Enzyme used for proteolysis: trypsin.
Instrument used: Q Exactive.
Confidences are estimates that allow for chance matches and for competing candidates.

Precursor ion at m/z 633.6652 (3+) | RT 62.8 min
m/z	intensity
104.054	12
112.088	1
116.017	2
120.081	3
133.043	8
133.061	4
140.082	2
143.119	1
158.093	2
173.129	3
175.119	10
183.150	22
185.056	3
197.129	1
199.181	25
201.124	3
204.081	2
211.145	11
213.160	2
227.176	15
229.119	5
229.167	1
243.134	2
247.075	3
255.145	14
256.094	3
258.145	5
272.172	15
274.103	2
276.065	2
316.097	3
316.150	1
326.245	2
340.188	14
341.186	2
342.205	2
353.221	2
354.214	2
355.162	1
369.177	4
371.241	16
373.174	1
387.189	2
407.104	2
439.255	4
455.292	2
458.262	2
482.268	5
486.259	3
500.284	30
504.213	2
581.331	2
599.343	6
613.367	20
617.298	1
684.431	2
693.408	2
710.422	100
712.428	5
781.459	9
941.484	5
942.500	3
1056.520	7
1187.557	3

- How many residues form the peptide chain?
  17 residues in total.

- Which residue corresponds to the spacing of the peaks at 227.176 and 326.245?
  That is a gap of 99.069, so it matches valine (V) (residue mass 99.068).

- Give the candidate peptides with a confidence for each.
  LIVESGLMDC[+57.0215]APIEVPR - firm

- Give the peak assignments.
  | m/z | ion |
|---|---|
| 104.054 | immonium M |
| 112.088 | immonium R-NH3 |
| 133.043 | immonium C(cam) |
| 158.093 | y1-NH3 |
| 175.119 | y1 |
| 183.150 | internal-PI-CO |
| 197.129 | internal-VP |
| 199.181 | a2 |
| 201.124 | internal-VE-CO |
| 211.145 | internal-PI |
| 213.160 | internal-IV |
| 227.176 | b2 |
| 229.119 | internal-VE |
| 243.134 | internal-IE |
| 247.075 | internal-MD |
| 255.145 | y2-NH3 |
| 256.094 | internal-ESG-H2O |
| 258.145 | internal-SGL |
| 272.172 | y2 |
| 274.103 | internal-ESG |
| 276.065 | internal-DC[+57.0215] |
| 316.150 | internal-VES |
| 326.245 | b3 |
| 340.188 | internal-PIE |
| 342.205 | internal-IVE |
| 354.214 | y3-NH3 |
| 371.241 | y3 |
| 373.174 | internal-VESG |
| 387.189 | internal-ESGL |
| 407.104 | internal-MDC[+57.0215] |
| 439.255 | internal-PIEV |
| 455.292 | b4 |
| 500.284 | y4 |
| 581.331 | b6-H2O |
| 599.343 | b6 |
| 613.367 | y5 |
| 684.431 | a7 |
| 710.422 | y6 |
| 712.428 | b7 |
| 781.459 | y7 |
| 941.484 | y8 |
| 1056.520 | y9 |
| 1187.557 | y10 |

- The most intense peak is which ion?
  The ion observed at m/z 710.422 is y6. It represents the last 6 residues (PIEVPR), charge 1+.

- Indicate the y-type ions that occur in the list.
  y1, y2, y3, y4, y5, y6, y7, y8, y9 and y10.

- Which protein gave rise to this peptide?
  Glutaconate CoA-transferase subunit B (HMPREF9195_01432, A0AA87TER8, Treponema medium), residues 51 to 67.

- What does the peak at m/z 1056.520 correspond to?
  The peak at m/z 1056.520 is the ion y9, which here means the last 9 residues (DCAPIEVPR), charge 1+.